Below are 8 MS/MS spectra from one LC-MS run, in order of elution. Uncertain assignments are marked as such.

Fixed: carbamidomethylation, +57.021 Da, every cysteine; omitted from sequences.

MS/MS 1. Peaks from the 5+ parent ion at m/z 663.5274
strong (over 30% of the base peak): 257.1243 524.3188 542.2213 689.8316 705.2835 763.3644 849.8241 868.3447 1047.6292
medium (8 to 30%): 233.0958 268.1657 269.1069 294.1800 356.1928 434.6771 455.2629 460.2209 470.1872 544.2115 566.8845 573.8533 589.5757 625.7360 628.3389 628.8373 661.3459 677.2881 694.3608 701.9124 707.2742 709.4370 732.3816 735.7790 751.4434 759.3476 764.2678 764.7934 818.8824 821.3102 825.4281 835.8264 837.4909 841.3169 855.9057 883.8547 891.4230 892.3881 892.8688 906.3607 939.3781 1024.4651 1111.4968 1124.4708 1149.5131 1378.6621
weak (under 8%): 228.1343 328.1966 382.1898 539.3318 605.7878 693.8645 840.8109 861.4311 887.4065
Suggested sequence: GGSMHMYGHEYYGGNGIVGAQVPLGAGIALAHK with an M+1 precursor [strong]
Explained intensity: 46%; Bond coverage: 14 of 32; Protein match: Pyruvate dehydrogenase E1 component subunit alpha (NEMVEDRAFT_v1g233533, A7SRY1); Measured neutral mass: 3312.601 Da (M+1 peak)
Peaks accounted for: 849.8241 b16(2+); 1047.6292 y11; 257.1243 internal GAQ; 524.3188 y11(2+); 356.1928 internal VGAQ; 837.4909 y9; 707.2742 b12(2+); 906.3607 b17(2+); 751.4434 y16(2+); 701.9124 y15(2+); 1378.6621 b28-H2O(2+); 573.8533 y12(2+); 566.8845 b16(3+); 841.3169 b16-NH3(2+); 1124.4708 b22-H2O(2+); 821.3102 b8; 544.2115 b10(2+); 735.7790 b13(2+); 470.1872 b5; 625.7360 b11(2+); 709.4370 y7; 268.1657 internal PLG; 539.3318 y5; 228.1343 internal VGA; 840.8109 b16-H2O(2+)

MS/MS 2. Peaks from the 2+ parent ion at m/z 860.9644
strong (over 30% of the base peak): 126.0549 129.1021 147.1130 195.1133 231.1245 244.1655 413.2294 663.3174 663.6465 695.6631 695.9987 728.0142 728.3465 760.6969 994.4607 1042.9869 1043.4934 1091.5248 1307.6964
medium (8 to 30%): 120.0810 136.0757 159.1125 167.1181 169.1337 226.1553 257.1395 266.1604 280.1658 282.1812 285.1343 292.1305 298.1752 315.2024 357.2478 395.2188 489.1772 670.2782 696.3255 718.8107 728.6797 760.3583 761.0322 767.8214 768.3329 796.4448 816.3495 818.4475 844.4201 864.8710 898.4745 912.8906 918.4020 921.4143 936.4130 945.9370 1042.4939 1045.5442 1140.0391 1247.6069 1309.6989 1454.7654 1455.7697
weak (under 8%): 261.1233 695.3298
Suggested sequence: KHFPSINWLISYSK with an M+1 precursor [very weak]
Measured neutral mass: 1719.914 Da (M+1 peak)
Peaks accounted for: 129.1021 y1-H2O; 1307.6964 y11; 413.2294 b3; 147.1130 y1; 136.0757 Imm-Y; 395.2188 b3-H2O; 120.0810 Imm-F; 266.1604 b2; 1455.7697 y12 iso1; 1454.7654 y12

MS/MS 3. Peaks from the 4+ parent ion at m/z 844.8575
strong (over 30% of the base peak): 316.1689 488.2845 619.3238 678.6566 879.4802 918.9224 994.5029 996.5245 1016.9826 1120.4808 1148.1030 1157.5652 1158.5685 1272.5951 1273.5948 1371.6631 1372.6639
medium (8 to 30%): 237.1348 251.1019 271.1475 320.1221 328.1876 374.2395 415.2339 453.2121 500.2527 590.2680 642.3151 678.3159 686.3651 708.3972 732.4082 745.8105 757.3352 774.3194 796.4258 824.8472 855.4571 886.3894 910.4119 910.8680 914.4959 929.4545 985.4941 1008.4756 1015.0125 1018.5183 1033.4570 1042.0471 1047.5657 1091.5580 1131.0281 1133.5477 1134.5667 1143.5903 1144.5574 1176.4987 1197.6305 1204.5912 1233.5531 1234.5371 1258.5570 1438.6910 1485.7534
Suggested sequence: VLPFGMSDNFWEMGDTGPCGPCSEIHYDR with an M+2 precursor [strong]
Explained intensity: 8%; Bond coverage: 7 of 28; Protein match: Alanine--tRNA ligase (NEMVEDRAFT_v1g189992, A7SHU9); Measured neutral mass: 3375.401 Da (M+2 peak)
Peaks accounted for: 745.8105 y12(2+); 774.3194 y13(2+); 590.2680 y4; 824.8472 y14(2+); 910.8680 y16(2+); 1176.4987 y9; 453.2121 y3

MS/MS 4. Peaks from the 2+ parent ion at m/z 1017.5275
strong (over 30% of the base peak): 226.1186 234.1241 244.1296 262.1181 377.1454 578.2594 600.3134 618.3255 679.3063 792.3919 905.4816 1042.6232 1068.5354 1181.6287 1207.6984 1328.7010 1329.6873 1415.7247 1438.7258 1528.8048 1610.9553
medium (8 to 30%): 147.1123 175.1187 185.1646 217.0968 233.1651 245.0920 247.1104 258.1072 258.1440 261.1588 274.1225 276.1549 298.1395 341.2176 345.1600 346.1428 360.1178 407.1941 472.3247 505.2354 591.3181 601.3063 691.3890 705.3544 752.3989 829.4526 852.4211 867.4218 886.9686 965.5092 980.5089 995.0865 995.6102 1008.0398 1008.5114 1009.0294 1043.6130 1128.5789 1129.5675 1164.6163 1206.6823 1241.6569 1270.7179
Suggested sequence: NFDKLSFLYLITGNMEK with an M+1 precursor [very strong]
Explained intensity: 63%; Bond coverage: 14 of 16; Measured neutral mass: 2033.040 Da (M+1 peak)
Peaks accounted for: 679.3063 y6; 1415.7247 y12; 618.3255 b5; 262.1181 b2; 234.1241 a2; 1068.5354 y9; 1528.8048 y13; 244.1296 internal DK; 792.3919 y7; 578.2594 y5; 377.1454 b3; 1181.6287 y10; 905.4816 y8; 1328.7010 y11; 600.3134 b5-H2O; 1008.5114 precursor-NH3(2+); 965.5092 b8; 601.3063 b5-NH3; 147.1123 y1; 705.3544 b6; 261.1588 internal FL; 1128.5789 b9; 1241.6569 b10; 407.1941 y3; 245.0920 b2-NH3; 852.4211 b7; 276.1549 y2; 258.1440 y2-H2O; 505.2354 b4; 591.3181 y10(2+); 233.1651 internal FL-CO; 360.1178 b3-NH3

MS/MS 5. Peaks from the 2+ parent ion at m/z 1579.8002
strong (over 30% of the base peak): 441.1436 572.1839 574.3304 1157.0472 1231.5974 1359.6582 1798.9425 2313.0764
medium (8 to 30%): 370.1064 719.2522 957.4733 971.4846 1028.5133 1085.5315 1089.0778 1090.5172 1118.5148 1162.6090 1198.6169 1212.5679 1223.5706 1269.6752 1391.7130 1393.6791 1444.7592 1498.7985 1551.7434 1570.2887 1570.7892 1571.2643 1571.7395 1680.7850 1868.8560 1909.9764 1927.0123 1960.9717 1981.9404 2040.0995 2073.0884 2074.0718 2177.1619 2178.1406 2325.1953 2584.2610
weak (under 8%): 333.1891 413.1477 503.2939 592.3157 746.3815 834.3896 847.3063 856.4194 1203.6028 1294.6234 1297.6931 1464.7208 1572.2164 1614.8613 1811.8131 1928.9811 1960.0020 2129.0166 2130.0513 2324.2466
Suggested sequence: FLDEDTIFHLQPSGLFVIGGPQGDAGLTGR with an M+1 precursor [very strong]
Explained intensity: 49%; Bond coverage: 18 of 29; Protein match: S-adenosylmethionine synthase (NEMVEDRAFT_v1g237177, A7SEP5); Measured neutral mass: 3157.586 Da (M+1 peak)
Peaks accounted for: 1798.9425 y19; 574.3304 y6; 1359.6582 b11; 1231.5974 b10; 1085.5315 y12; 1118.5148 b9; 1570.7892 precursor-NH3(2+); 1927.0123 y20; 2040.0995 y21; 1198.6169 y13; 1269.6752 y25(2+); 1909.9764 y20-NH3; 2584.2610 b24; 1570.2887 precursor-H2O(2+); 1391.7130 y27(2+); 1090.5172 a9; 1162.6090 y23(2+); 2073.0884 b18; 1028.5133 y11; 2177.1619 y22; 971.4846 y10; 1444.7592 y15; 1089.0778 y22(2+); 1297.6931 y14; 1960.0020 b17; 856.4194 y9-H2O; 503.2939 y5; 2324.2466 y23; 746.3815 y8; 1614.8613 y17; 1203.6028 a10; 333.1891 y3; 834.3896 b7

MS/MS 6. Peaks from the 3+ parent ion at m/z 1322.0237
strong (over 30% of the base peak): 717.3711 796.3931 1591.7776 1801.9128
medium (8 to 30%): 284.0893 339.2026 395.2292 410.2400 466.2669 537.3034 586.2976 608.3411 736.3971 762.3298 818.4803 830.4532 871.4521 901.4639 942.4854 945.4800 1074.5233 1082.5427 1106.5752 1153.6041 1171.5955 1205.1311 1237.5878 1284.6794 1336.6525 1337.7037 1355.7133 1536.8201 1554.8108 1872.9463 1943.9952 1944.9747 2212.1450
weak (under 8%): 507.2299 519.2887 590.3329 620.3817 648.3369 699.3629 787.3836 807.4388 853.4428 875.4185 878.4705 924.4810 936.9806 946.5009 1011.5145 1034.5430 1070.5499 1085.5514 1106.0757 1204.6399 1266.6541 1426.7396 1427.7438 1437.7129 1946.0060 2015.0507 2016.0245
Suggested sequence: ITAADVQTAASAALAAQPTPVAAAPIPGTVYEDIPLSNMR with an M+1 precursor [very strong]
Explained intensity: 76%; Bond coverage: 21 of 39; Protein match: Acetyltransferase component of pyruvate dehydrogenase complex (NEMVEDRAFT_v1g227398, A7SQK2); Measured neutral mass: 3963.049 Da (M+1 peak)
Peaks accounted for: 1801.9128 y16; 1591.7776 y14; 796.3931 y14(2+); 717.3711 y6; 830.4532 y7; 1237.5878 y10; 410.2400 internal PVAAA; 1205.1311 y23(2+); 1171.5955 b13; 339.2026 b4-H2O; 537.3034 internal PTPVAA; 1872.9463 y17; 945.4800 y8; 1554.8108 b17; 1074.5233 y9; 1337.7037 b15-H2O; 1943.9952 y18; 1284.6794 b14; 466.2669 internal PTPVA; 395.2292 internal PTPV; 1106.5752 y21(2+) iso1; 1355.7133 b15; 901.4639 y16(2+); 942.4854 b10; 871.4521 b9; 1082.5427 b12-H2O; 1336.6525 y11; 1427.7438 b16 iso1; 787.3836 y14-H2O(2+); 507.2299 y4; 699.3629 b7; 924.4810 b10-H2O; 853.4428 b9-H2O; 1011.5145 b11-H2O; 1106.0757 y21(2+); 1437.7129 y12; 936.9806 y17(2+); 1426.7396 b16

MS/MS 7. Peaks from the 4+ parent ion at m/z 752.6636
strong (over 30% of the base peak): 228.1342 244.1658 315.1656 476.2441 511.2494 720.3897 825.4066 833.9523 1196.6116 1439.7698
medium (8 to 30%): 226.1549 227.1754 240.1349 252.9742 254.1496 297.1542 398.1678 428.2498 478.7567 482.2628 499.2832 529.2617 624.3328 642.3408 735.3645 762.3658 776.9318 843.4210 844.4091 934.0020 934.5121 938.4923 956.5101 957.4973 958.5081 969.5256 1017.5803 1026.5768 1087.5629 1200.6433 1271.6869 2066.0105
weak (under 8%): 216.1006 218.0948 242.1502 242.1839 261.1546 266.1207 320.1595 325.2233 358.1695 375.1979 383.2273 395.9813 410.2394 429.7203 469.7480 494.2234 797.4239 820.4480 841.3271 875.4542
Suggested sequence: EGTQLINSILASLNLPAAIEDLSGDKVPK with an M+1 precursor [very strong]
Explained intensity: 72%; Bond coverage: 14 of 28; Protein match: BRO1 domain-containing protein (NEMVEDRAFT_v1g181204, A7RRP2); Measured neutral mass: 3006.625 Da (M+1 peak)
Peaks accounted for: 720.3897 y14(2+); 244.1658 y2; 1439.7698 y14; 825.4066 b8-H2O; 833.9523 y16(2+); 315.1656 internal INS; 228.1342 internal IN; 511.2494 b5-H2O; 843.4210 b8; 934.5121 y18(2+) iso1; 969.5256 y19(2+); 482.2628 internal PAAIE; 956.5101 b9; 938.4923 b9-H2O; 226.1549 y2-H2O; 958.5081 y9; 398.1678 b4-H2O; 934.0020 y18(2+); 1200.6433 y11; 776.9318 y15(2+); 240.1349 internal PAA; 642.3408 b6; 428.2498 internal LINS; 624.3328 b6-H2O; 1087.5629 y10; 529.2617 b5; 1271.6869 y12; 227.1754 internal LI; 297.1542 internal INS-H2O; 242.1502 internal QL; 325.2233 y3-H2O

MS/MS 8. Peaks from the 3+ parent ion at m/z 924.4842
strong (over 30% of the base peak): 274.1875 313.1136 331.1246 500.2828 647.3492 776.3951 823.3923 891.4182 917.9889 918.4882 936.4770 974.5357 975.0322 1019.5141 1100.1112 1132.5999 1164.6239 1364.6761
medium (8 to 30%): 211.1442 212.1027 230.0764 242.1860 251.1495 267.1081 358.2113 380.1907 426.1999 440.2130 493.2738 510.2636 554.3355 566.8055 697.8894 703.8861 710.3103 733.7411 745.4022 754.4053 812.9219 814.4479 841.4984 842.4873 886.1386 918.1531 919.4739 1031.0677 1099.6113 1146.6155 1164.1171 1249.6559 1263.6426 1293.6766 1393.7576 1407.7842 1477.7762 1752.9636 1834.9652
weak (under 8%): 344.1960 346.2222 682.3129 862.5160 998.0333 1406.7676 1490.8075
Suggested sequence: DNTIEHLLPLFLTMLKDEFPEVR with an M+1 precursor [very strong]
Explained intensity: 86%; Bond coverage: 18 of 22; Protein match: Phosphatase PP2A regulatory subunit A/Splicing factor 3B subunit 1-like HEAT repeat domain-containing protein (NEMVEDRAFT_v1g237453, A7SRI7); Measured neutral mass: 2770.431 Da (M+1 peak)
Peaks accounted for: 891.4182 y7; 1019.5141 y8; 936.4770 b8; 918.4882 precursor-NH3(3+); 274.1875 y2; 647.3492 y5; 823.3923 b7; 1132.5999 y9; 917.9889 y15(2+); 776.3951 y6; 975.0322 y16(2+) iso1; 1100.1112 y18(2+) iso1; 1164.6239 y19(2+) iso1; 331.1246 b3; 313.1136 b3-H2O; 974.5357 y16(2+); 500.2828 y4; 1364.6761 y11; 380.1907 y6-NH3(2+); 710.3103 b6; 510.2636 y8(2+); 1834.9652 y15; 1031.0677 y17(2+); 1146.6155 b10; 1263.6426 y10; 1293.6766 b11; 230.0764 b2; 754.4053 b13(2+); 426.1999 b4-H2O; 1164.1171 y19(2+); 1099.6113 y18(2+); 918.1531 precursor-H2O(3+); 745.4022 b13-H2O(2+); 703.8861 b12(2+); 267.1081 internal EH; 358.2113 internal PLF; 493.2738 internal IEHL; 566.8055 y9(2+); 1477.7762 y12; 812.9219 y13(2+); 211.1442 internal LP; 242.1860 internal LK; 251.1495 internal HL; 998.0333 b17(2+); 682.3129 a6; 1406.7676 b12

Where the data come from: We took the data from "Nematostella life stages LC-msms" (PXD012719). The sample originates from Nematostella vectensis. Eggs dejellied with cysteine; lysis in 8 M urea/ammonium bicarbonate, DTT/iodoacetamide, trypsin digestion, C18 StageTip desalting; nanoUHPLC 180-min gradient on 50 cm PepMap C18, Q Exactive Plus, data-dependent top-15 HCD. Protease: trypsin. Tandem mass spectra were obtained by HCD.